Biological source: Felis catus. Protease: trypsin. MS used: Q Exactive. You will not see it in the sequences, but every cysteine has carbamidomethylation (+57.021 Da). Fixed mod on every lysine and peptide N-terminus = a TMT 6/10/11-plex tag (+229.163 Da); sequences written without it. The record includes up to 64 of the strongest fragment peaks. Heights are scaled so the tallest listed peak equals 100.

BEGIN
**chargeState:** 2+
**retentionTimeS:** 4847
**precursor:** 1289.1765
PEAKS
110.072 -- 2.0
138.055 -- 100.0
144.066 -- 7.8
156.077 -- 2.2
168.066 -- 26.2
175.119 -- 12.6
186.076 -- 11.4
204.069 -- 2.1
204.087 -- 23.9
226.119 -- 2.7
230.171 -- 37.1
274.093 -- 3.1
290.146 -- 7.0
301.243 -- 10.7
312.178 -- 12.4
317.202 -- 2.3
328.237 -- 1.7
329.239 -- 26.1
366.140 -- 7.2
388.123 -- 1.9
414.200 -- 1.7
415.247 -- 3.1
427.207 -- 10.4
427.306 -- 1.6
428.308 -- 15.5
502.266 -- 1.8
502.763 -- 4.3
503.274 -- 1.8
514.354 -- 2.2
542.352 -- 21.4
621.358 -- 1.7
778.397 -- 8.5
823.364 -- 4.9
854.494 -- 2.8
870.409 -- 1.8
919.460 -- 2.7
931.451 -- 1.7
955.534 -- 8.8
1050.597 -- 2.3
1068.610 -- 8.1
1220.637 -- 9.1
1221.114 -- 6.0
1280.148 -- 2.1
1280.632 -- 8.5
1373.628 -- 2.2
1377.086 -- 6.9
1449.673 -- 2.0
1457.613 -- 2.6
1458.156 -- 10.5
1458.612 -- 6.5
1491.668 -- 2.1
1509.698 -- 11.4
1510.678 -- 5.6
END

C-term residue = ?
Histidine (H).

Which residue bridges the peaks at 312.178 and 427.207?
It works out to 115.029, which fits aspartate (D) (residue mass 115.027).

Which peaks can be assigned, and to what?
immonium H: 110.072
y1: 156.077
tag ion: 230.171
a1: 301.243
y2: 312.178
b1: 329.239
internal PTNT: 414.200
y3: 427.207
b2: 428.308
a3: 514.354
b3: 542.352
y7: 823.364
b6: 854.494
y17^2: 919.460
b7: 955.534
b8-H2O: 1050.597
b8: 1068.610
precursor-H2O^2: 1280.148
precursor-NH3^2: 1280.632
y14-H2O: 1491.668
y14: 1509.698

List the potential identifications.
VVNPTNTIPGFLNSAPSPDDRH
Assignment confidence: 0.90
Also possible: n/a

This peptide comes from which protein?
Serpin domain-containing protein (SERPINA4, A0ABI7Y024), residues 479 to 500.

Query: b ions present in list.
b1, b2, b3, b6, b7 and b8.

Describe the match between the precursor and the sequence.
The m/z should be 1289.1666 in theory, so the error is +7.7 ppm.